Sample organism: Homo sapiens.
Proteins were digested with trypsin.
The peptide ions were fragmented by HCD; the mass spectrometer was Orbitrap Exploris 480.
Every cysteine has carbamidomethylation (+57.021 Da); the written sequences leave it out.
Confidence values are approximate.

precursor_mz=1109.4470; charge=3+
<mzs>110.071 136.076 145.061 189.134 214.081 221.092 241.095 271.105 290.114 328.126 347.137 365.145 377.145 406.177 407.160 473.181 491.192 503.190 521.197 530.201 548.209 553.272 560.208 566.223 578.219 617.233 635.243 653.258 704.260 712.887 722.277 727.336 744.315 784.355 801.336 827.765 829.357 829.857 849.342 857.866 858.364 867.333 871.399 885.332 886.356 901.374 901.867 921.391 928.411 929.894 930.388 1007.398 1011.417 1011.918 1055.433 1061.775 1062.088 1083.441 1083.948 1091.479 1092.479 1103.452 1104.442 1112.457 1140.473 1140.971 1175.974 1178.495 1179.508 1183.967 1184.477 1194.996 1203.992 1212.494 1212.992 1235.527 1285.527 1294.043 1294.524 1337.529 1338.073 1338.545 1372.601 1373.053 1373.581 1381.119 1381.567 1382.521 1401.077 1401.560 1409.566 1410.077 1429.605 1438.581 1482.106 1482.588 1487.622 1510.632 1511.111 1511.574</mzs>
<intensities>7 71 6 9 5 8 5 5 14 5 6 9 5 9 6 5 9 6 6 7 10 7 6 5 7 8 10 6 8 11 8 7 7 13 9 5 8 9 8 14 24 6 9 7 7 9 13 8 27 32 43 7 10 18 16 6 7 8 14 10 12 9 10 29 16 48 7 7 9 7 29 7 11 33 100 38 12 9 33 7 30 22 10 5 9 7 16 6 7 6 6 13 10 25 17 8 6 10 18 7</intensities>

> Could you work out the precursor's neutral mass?
The value is 3325.319 Da, the product of (m/z − 1.00728) and 3.

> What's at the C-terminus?
Arginine, written R.

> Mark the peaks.
imm(H) 110.071, imm(Y) 136.076, b_2+ 145.061, y_1+ 189.134, int(YG) 221.092, b_3-H2O+ 290.114, b_4-H2O+ 347.137, b_4+ 365.145, b_6-H2O+ 491.192, b_7-H2O+ 548.209, y_5+ 553.272, b_7+ 566.223, b_8-H2O+ 635.243, b_8+ 653.258, b_9-H2O+ 722.277, y_7+ 727.336, y_8+ 784.355, y_19++ 829.357, y_19++ isotope 829.857, y_20-NH3++ 849.342, y_20++ 857.866, y_20++ isotope 858.364, y_9+ 871.399, b_10-H2O+ 885.332, y_21++ 901.374, y_22-NH3++ 921.391, y_10+ 928.411, y_22++ 929.894, y_22++ isotope 930.388, y_23++ 1011.417, y_23++ isotope 1011.918, y_25++ 1083.441, y_25++ isotope 1083.948, y_11+ 1091.479, y_11+ isotope 1092.479, parent-H2O+++ 1103.452, b_13+ 1104.442, y_27++ 1140.473, y_12+ 1178.495, y_12+ isotope 1179.508, y_28++ 1183.967, y_29-NH3++ 1203.992, y_29++ 1212.494, y_13+ 1235.527, y_30-NH3++ 1285.527, y_30++ 1294.043, y_31++ 1337.529, y_14+ 1372.601, y_33-NH3++ 1401.077, y_33++ 1409.566, y_33++ isotope 1410.077, y_15+ 1429.605

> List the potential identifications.
GSYGSGGSSYGSGGGSYGSGGGGGGHGSYGSGSSSGGYR(+14.02)
Confidence: probable, 90%
Runners-up: n/a

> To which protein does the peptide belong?
Keratin, type II cytoskeletal 1 (KRT1, P04264), residues 550 to 588.

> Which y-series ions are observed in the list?
y1, y5, y7, y8, y9, y10, y11, y12, y13, y14, y15, y19, y20, y21, y22, y23, y25, y27, y28, y29, y30, y31 and y33.

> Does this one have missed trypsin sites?
None.